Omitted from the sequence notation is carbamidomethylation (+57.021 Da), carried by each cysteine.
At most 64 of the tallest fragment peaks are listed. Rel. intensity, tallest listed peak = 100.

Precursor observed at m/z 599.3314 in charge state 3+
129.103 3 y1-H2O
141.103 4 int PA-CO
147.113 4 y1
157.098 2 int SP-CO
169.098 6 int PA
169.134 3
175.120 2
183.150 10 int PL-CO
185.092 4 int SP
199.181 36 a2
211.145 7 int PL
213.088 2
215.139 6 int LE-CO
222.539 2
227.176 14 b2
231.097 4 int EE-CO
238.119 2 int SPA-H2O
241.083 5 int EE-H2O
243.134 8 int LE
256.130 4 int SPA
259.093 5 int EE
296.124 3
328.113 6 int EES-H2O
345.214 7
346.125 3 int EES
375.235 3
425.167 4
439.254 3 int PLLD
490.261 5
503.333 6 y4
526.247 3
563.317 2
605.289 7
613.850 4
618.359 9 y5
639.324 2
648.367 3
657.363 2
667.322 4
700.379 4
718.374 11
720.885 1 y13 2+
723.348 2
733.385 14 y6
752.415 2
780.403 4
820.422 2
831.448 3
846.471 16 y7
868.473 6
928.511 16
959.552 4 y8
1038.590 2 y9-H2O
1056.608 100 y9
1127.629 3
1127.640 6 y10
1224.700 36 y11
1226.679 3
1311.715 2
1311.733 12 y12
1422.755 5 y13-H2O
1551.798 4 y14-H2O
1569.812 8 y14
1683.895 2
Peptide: ILEESPAPLLDDVTRK
Assignment confidence: 99%
Mods: none | Elemental formula: C79H134N20O27 | Calculated mass: 1794.9727 Da | Backbone bonds with an ion: 12 of 15 | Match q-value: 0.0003 | From protein: Uncharacterized protein (SMACR_01282, A0A8S8ZXI4) | Species: Sordaria macrospora

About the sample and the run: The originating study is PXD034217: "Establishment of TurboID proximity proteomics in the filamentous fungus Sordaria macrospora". Source species: Sordaria macrospora. Sample details: material: mycelium; medium: Sordaria Westergaard's medium with 50 nM biotin and 40 mg/L arginine; time: 4 days growth; treatment: biotin boost 10 µM, 30 min; extract: biotin affinity purification (Strep-Tactin). Digested with trypsin. Spectrometer: Q Exactive HF. Processing: isotope clusters collapsed and converted to charge 1; other peaks left as measured.